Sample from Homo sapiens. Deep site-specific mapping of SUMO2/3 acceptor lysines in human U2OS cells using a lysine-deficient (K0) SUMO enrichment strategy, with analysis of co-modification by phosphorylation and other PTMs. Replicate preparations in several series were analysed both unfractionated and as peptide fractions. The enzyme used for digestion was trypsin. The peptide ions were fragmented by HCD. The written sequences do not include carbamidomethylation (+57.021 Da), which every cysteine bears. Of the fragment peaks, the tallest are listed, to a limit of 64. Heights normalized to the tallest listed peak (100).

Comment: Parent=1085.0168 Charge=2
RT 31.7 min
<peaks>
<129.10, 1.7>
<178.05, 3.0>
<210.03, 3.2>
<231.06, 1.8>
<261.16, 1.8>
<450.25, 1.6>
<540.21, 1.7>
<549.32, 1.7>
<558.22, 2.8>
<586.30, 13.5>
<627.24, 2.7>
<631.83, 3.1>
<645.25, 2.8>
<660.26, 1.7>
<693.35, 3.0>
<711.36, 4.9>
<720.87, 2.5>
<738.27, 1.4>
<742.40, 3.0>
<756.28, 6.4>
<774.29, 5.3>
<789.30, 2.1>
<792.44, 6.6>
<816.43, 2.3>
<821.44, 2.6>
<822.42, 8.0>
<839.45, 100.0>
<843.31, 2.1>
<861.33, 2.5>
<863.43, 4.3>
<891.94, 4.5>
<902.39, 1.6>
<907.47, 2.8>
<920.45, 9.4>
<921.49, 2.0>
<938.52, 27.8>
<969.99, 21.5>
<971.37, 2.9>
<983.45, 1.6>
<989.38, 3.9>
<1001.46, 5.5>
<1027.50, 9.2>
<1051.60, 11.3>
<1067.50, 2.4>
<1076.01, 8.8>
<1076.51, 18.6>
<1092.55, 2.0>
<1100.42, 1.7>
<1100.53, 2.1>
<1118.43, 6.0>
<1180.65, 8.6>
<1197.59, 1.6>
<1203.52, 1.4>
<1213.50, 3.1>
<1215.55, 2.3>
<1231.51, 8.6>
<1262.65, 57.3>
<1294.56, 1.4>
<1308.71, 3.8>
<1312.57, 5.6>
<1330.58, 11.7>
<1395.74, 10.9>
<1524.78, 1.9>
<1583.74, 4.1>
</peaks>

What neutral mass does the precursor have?
That works out to 2168.019 Da: (m/z − 1.00728) × 2.

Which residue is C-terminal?
Lysine, i.e. K.

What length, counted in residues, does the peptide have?
Length: 22 residues.

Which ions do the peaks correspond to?
261.16 y2, 586.30 y6, 742.40 y7, 839.45 y8, 938.52 y9, 1051.60 y10, 1180.65 y11, 1308.71 y12, 1395.74 y13, 1524.78 y14, 863.43 y17++, 891.94 y18++, 920.45 y19++, 969.99 y20++, 1027.50 y21++, 231.06 b2, 558.22 b7, 645.25 b8, 774.29 b9, 861.33 b10, 989.38 b11, 1118.43 b12, 1231.51 b13, 1330.58 b14, 1583.74 b16, 129.10 y1-H2O, 822.42 y8-NH3, 921.49 y9-NH3, 540.21 b7-H2O, 627.24 b8-H2O, 756.28 b9-H2O, 843.31 b10-H2O, 971.37 b11-H2O, 1100.42 b12-H2O, 1213.50 b13-H2O, 1312.57 b14-H2O, 1203.52 a13, 1076.01 precursor-H2O++, 1076.51 precursor-NH3++

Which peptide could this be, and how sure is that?
N(deam)DVGGGGSESQELVPRPGGNNK
Certainty: near certain, 99%

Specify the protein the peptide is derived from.
Smad nuclear-interacting protein 1 (SNIP1, Q8TAD8), residues 193 to 214.

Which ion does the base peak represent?
The ion observed at m/z 839.45 is y8. It represents the last 8 residues (PRPGGNNK), charge 1+.